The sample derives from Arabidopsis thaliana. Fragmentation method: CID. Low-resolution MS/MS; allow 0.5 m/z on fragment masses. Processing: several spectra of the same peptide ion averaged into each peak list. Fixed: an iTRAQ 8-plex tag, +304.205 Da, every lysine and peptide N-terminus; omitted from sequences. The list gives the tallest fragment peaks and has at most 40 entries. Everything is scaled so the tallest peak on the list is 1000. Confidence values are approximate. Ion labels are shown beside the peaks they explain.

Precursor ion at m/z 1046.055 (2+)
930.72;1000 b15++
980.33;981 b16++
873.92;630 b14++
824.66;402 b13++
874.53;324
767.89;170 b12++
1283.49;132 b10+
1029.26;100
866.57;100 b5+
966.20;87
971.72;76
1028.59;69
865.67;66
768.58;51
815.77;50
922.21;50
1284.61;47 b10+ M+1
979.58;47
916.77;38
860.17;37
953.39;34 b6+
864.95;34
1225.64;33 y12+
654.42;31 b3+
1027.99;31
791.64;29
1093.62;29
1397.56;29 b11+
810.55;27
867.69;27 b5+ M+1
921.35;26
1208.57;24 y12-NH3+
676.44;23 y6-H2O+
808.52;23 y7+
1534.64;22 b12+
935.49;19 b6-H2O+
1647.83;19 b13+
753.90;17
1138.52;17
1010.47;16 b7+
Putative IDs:
  GYELVSGGTDNHLVLVN - 0.99
Modifications: only the fixed ones
Elemental formula: C85[13C]7H147N24[15N]O30
Calculated mass: 2090.0951 Da
Residues the ladder does not order: G1-E3, L4-V5, G8-D10